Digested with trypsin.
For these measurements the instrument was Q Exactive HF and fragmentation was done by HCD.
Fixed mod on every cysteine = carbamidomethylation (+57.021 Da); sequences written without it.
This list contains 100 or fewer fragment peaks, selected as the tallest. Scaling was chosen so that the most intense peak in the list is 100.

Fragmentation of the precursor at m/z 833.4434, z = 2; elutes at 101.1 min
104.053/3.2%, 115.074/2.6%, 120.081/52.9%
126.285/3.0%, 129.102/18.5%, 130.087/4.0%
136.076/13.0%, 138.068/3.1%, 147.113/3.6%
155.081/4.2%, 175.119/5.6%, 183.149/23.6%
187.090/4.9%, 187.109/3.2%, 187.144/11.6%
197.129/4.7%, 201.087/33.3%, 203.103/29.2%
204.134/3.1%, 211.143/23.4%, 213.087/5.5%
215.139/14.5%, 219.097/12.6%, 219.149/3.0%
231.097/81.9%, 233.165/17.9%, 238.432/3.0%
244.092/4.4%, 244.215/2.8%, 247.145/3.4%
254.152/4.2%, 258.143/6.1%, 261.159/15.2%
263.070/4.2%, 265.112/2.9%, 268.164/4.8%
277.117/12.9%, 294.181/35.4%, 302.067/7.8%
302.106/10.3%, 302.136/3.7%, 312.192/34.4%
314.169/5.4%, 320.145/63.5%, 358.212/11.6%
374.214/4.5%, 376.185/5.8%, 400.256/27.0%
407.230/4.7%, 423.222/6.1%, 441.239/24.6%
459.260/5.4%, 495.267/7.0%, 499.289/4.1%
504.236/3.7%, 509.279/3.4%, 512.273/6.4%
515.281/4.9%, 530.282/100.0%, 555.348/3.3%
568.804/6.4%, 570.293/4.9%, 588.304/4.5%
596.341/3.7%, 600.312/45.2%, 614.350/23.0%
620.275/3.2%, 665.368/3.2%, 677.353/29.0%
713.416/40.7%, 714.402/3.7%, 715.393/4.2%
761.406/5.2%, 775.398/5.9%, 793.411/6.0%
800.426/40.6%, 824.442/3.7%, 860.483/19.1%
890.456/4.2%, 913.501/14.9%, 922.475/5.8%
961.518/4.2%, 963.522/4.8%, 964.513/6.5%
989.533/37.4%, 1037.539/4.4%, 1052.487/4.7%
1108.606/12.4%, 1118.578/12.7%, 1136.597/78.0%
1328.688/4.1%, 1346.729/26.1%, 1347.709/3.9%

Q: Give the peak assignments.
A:
219.097	y2 +EA
320.145	y3 +T
530.282	y5 +PI
677.353	y6 +F
215.139	b2 +LT
400.256	b4 +GK
515.281	b5 +D
614.350	b6 +V
713.416	b7 +V
860.483	b8 +F
989.533	b9 +E
495.267	b9(2+)
1136.597	b10 +F
568.804	b10(2+)
1346.729	b12 +PI
201.087	y2-H2O
302.136	y3-H2O
512.273	y5-H2O
197.129	b2-H2O
254.152	b3-H2O
596.341	b6-H2O
1118.578	b10-H2O
715.393	b13-H2O(2+)
187.144	a2
1108.606	a10
824.442	precursor-H2O(2+)
183.149	int(PI-CO)
203.103	int(TE-CO)
211.143	int(PI)
213.087	int(TE-H2O)
219.149	int(VF-CO)
231.097	int(TE)
247.145	int(VF)
277.117	int(FE)
294.181	int(PIT-H2O)
312.192	int(PIT)
314.169	int(DVV)
358.212	int(FPI)
376.185	int(VFE)
459.260	int(FPIT)
120.081	F immonium

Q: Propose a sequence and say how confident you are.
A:
* LTGKDVVFEFPITEA | firm, 99%

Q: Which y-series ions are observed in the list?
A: y2, y3, y5 and y6.

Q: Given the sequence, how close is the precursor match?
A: Calculated m/z 833.4403 implies an error of +3.7 ppm.

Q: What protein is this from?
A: Small ribosomal subunit protein eS7z (RPS7A, Q9C514), residues 177 to 191.

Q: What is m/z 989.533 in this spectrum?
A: Identity of m/z 989.533: b9 - the first 9 residues (LTGKDVVFE), charge 1+.